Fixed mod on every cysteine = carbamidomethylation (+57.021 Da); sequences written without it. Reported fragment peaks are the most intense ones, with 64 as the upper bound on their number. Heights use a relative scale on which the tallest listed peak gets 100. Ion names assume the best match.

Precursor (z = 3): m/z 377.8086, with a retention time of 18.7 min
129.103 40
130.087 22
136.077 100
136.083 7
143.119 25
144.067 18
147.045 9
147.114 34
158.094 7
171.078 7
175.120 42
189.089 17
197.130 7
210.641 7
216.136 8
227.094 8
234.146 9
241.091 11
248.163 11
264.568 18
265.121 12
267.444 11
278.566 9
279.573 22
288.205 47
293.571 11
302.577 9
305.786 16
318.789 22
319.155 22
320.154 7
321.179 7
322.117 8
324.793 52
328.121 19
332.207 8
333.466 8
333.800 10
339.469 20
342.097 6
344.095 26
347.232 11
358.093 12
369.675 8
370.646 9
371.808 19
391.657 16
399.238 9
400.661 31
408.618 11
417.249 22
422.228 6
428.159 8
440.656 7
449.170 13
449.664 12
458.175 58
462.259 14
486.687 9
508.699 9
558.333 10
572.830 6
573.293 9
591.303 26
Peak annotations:
- 175.12: y1
- 288.21: y2
- 417.25: y3
- 400.66: y6^2+
- 267.44: y6^3+
- 458.18: y7^2+
- 305.79: y7^3+
- 508.70: y8^2+
- 339.47: y8^3+
- 158.09: y1-17
- 399.24: y3-18
- 391.66: y6-18^2+
- 449.17: y7-18^2+
- 449.66: y7-17^2+
- 189.09: a2
- 371.81: precursor-18^3+
Best hit: DTDSEEEIR with a calcium ion in place of two protons (+37.947 Da); the site is not settled - probable, 90%

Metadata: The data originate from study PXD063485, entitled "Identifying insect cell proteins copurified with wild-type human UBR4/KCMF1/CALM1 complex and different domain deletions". Organism(s): Trichoplusia ni. Conditions of this sample: strain: High Five cells; material: purified recombinant human UBR4/KCMF1/CALM1 complex with copurified insect proteins; extract: HisTrap affinity and size-exclusion purification. Proteins were proteolysed with trypsin. Instrument: Orbitrap Exploris 480; fragmentation: HCD.